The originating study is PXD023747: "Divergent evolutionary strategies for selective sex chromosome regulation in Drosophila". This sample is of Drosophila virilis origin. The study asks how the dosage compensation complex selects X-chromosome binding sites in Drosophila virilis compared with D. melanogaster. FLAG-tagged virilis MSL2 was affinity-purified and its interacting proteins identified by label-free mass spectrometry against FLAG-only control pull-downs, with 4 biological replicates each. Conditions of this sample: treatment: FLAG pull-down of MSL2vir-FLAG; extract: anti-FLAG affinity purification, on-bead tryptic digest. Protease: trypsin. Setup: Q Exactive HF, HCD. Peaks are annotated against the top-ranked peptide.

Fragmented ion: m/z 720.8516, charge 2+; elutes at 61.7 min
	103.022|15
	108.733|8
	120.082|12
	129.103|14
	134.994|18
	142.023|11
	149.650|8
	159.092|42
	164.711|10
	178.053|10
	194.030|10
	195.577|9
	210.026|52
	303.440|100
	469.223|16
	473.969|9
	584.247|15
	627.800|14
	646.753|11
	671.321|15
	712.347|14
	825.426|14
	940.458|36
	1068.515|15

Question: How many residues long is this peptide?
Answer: Residues: 11.

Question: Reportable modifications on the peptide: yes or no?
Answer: Nope.

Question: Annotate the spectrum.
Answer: y3 469.22, y4 584.25, y5 712.35, y6 825.43, y7 940.46, y8 1068.52, y9 2+ 627.80, y10 2+ 671.32, imm. W 159.09

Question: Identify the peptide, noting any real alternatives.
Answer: VSWQDLKDYMR
Chance of being right: 0.99